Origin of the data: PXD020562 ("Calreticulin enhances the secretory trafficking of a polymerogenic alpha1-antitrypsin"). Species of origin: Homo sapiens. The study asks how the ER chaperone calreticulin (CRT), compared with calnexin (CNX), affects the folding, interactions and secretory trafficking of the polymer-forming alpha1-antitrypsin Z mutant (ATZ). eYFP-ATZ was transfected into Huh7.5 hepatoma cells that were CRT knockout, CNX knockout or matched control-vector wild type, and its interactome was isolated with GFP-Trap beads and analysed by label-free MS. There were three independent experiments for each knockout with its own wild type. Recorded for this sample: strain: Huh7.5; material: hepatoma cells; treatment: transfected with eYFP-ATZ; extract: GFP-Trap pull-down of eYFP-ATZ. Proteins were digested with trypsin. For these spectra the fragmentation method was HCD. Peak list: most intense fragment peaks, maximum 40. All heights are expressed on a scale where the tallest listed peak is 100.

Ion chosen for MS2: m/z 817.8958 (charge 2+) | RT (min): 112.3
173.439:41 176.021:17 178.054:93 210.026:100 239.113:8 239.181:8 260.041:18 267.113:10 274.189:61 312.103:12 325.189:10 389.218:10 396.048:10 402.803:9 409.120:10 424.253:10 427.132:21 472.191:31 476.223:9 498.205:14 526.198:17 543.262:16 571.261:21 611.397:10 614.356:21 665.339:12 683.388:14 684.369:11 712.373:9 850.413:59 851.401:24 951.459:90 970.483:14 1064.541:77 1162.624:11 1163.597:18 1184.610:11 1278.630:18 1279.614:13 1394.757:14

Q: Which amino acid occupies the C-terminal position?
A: R, arginine.

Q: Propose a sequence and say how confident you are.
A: C(cam)K(cr)DVLTGQEFDVR
How sure: probable

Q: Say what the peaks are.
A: 274.19 -> y2 | 389.22 -> y3 | 472.19 -> b3 | 476.22 -> y8++ | 543.26 -> a4 | 571.26 -> b4 | 665.34 -> y5 | 850.41 -> y7 | 951.46 -> y8 | 970.48 -> b8 | 1064.54 -> y9 | 1163.60 -> y10 | 1278.63 -> y11

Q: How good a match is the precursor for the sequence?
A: Calc. m/z 817.8958, error 0.0 ppm.